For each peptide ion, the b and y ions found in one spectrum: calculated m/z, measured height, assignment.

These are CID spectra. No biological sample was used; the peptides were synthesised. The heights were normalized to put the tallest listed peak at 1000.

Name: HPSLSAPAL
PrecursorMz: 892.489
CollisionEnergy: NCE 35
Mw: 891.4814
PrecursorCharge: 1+
productMz: [300.192, 322.151, 371.229, 435.235, 458.261, 522.267, 571.345, 593.304, 658.377, 690.357, 755.430, 761.394]
relInt: [666, 6, 89, 63, 64, 111, 83, 1000, 534, 48, 926, 234]
label: ["y3", "b3", "y4", "b4", "y5", "b5", "y6", "b6", "y7", "b7", "y8", "b8"]

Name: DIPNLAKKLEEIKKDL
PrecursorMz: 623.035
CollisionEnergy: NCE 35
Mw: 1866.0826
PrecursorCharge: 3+
productMz: [188.116, 229.118, 247.129, 252.163, 326.171, 373.226, 375.224, 437.748, 440.214, 494.290, 497.308, 503.319, 553.298, 561.830, 616.403, 657.903, 682.893, 714.445, 745.445, 746.940, 752.430, 771.467, 810.988, 819.993, 868.501, 874.488, 876.535, 880.525, 987.572, 993.609, 1115.667, 1122.652, 1243.762, 1251.694, 1314.799, 1364.778, 1492.873]
relInt: [1, 24, 5, 1, 4, 7, 18, 6, 4, 12, 16, 57, 7, 11, 18, 46, 5, 45, 35, 19, 3, 37, 103, 1000, 30, 14, 5, 6, 6, 2, 4, 1, 1, 1, 1, 1, 1]
label: ["y3²⁺", "b2", "y2", "y4²⁺", "b3", "y6²⁺", "y3", "y7²⁺", "b4", "y8²⁺", "b9²⁺", "y4", "b5", "b10²⁺", "y5", "y11²⁺", "b12²⁺", "y12²⁺", "y6", "b13²⁺", "b7", "y13²⁺", "b14²⁺", "y14²⁺", "b15²⁺", "y7", "y15²⁺", "b8", "y8", "b9", "y9", "b10", "y10", "b11", "y11", "b12", "b13"]

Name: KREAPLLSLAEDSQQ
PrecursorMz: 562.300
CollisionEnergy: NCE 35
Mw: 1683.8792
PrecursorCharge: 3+
productMz: [243.145, 275.135, 285.203, 291.672, 348.214, 362.167, 404.756, 414.246, 448.272, 477.194, 485.283, 504.814, 540.332, 582.336, 604.854, 606.237, 662.367, 677.274, 695.420, 705.883, 769.912, 778.899, 790.358, 808.504, 877.390, 895.536, 990.474, 1008.620, 1200.611, 1410.759]
relInt: [6, 15, 1, 1, 28, 8, 124, 1, 50, 14, 4, 133, 115, 2, 105, 29, 151, 36, 6, 242, 1000, 7, 14, 3, 26, 2, 6, 1, 2, 1]
label: ["b4²⁺", "y2", "b2", "b5²⁺", "b6²⁺", "y3", "b7²⁺", "b3", "b8²⁺", "y4", "b4", "b9²⁺", "b10²⁺", "b5", "b11²⁺", "y5", "b12²⁺", "y6", "b6", "b13²⁺", "b14²⁺", "y14²⁺", "y7", "b7", "y8", "b8", "y9", "b9", "y11", "b13"]

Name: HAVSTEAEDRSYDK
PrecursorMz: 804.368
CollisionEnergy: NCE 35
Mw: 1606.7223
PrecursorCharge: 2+
productMz: [262.140, 308.172, 395.204, 413.190, 425.203, 492.225, 496.251, 512.235, 548.755, 592.271, 607.270, 625.294, 650.786, 668.336, 673.802, 696.331, 700.320, 731.316, 735.839, 783.363, 825.374, 912.406, 940.401, 983.443, 1096.502, 1112.485, 1183.534, 1213.533, 1300.565, 1346.597, 1399.634, 1461.624, 1470.671]
relInt: [36, 66, 11, 6, 15, 3, 9, 35, 11, 31, 46, 106, 23, 288, 87, 42, 83, 1000, 182, 295, 89, 69, 260, 132, 50, 43, 18, 66, 286, 56, 228, 44, 23]
label: ["y2", "b3", "b4", "b8²⁺", "y3", "y8²⁺", "b5", "y4", "b10²⁺", "b11²⁺", "y10²⁺", "b6", "y11²⁺", "y5", "b12²⁺", "b7", "y12²⁺", "b13²⁺", "y13²⁺", "y6", "b8", "y7", "b9", "y8", "b10", "y9", "b11", "y10", "y11", "b12", "y12", "b13", "y13"]

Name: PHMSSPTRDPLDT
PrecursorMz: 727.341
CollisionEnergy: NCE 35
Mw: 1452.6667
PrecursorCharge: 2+
productMz: [235.092, 235.119, 319.142, 348.177, 366.159, 409.206, 445.229, 453.191, 457.733, 501.249, 505.230, 540.224, 544.765, 553.756, 560.256, 610.285, 610.298, 637.276, 667.812, 678.814, 716.357, 738.324, 817.405, 894.425, 914.458, 1001.490, 1009.452, 1088.522, 1106.505, 1219.562, 1219.589, 1334.616, 1356.621]
relInt: [150, 150, 1, 9, 46, 5, 103, 20, 6, 9, 26, 62, 11, 25, 36, 196, 196, 59, 1000, 221, 21, 7, 10, 60, 176, 78, 256, 171, 7, 254, 254, 1, 5]
label: ["y2", "b2", "b6²⁺", "y3", "b3", "y7²⁺", "y4", "b4", "y8²⁺", "y9²⁺", "b9²⁺", "b5", "y10²⁺", "b10²⁺", "y5", "y11²⁺", "b11²⁺", "b6", "b12²⁺", "y12²⁺", "y6", "b7", "y7", "b8", "y8", "y9", "b9", "y10", "b10", "y11", "b11", "b12", "y12"]

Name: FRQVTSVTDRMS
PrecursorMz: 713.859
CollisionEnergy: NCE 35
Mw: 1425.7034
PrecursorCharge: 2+
productMz: [237.090, 304.177, 360.195, 393.191, 398.187, 432.235, 460.253, 498.245, 508.218, 531.304, 562.274, 595.817, 609.266, 632.352, 640.325, 661.338, 708.334, 719.383, 795.367, 818.452, 896.414, 919.500, 995.483, 1034.526, 1123.541, 1190.628, 1279.642]
relInt: [23, 122, 7, 575, 65, 54, 45, 42, 76, 91, 170, 1000, 733, 128, 280, 434, 34, 22, 159, 192, 329, 69, 176, 792, 274, 9, 2]
label: ["y2", "b2", "b6²⁺", "y3", "y7²⁺", "b3", "b8²⁺", "y9²⁺", "y4", "b4", "y10²⁺", "b10²⁺", "y5", "b5", "y11²⁺", "b11²⁺", "y6", "b6", "y7", "b7", "y8", "b8", "y9", "b9", "y10", "b10", "y11"]

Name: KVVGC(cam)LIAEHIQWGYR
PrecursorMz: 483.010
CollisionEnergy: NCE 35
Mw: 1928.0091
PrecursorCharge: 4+
productMz: [169.595, 175.119, 198.106, 228.171, 272.649, 291.145, 327.239, 329.191, 338.182, 355.174, 363.514, 384.261, 385.733, 387.193, 395.204, 407.566, 411.716, 421.252, 424.888, 450.252, 462.582, 512.278, 515.926, 531.285, 534.933, 544.291, 544.767, 554.303, 580.286, 581.283, 600.979, 610.845, 636.828, 657.375, 674.874, 693.370, 709.342, 770.459, 773.385, 796.424, 822.426, 851.430, 959.485]
relInt: [3, 8, 1, 4, 20, 5, 11, 109, 10, 10, 13, 16, 242, 77, 12, 18, 17, 55, 250, 5, 78, 6, 1, 1, 10, 198, 198, 7, 1000, 285, 14, 44, 470, 178, 25, 68, 3, 15, 1, 2, 2, 2, 1]
label: ["y2²⁺", "y1", "y3²⁺", "b2", "b5²⁺", "y4²⁺", "b3", "b6²⁺", "y2", "y5²⁺", "y8³⁺", "b4", "b7²⁺", "y9³⁺", "y3", "b11³⁺", "y6²⁺", "b8²⁺", "y10³⁺", "b12³⁺", "y11³⁺", "b13³⁺", "y12³⁺", "b14³⁺", "y13³⁺", "b5", "y8²⁺", "b10²⁺", "y9²⁺", "y4", "y15³⁺", "b11²⁺", "y10²⁺", "b6", "b12²⁺", "y11²⁺", "y5", "b7", "y12²⁺", "b14²⁺", "y6", "y14²⁺", "y7"]

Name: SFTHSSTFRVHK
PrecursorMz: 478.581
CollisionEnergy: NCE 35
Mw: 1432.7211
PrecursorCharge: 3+
productMz: [147.113, 192.124, 235.108, 237.111, 270.174, 284.172, 324.143, 336.155, 374.667, 383.240, 394.232, 437.748, 481.264, 526.251, 539.341, 549.794, 560.246, 575.786, 600.318, 644.315, 647.278, 673.852, 686.410, 748.326, 787.457, 874.489, 895.394, 961.521, 1051.496, 1150.564]
relInt: [36, 1, 258, 9, 3, 16, 6, 86, 7, 28, 8, 93, 9, 17, 14, 428, 41, 71, 914, 1000, 20, 50, 13, 10, 11, 9, 2, 24, 4, 22]
label: ["y1", "y3²⁺", "b2", "b4²⁺", "y4²⁺", "y2", "b6²⁺", "b3", "b7²⁺", "y3", "y6²⁺", "y7²⁺", "y8²⁺", "b9²⁺", "y4", "y9²⁺", "b5", "b10²⁺", "y10²⁺", "b11²⁺", "b6", "y11²⁺", "y5", "b7", "y6", "y7", "b8", "y8", "b9", "b10"]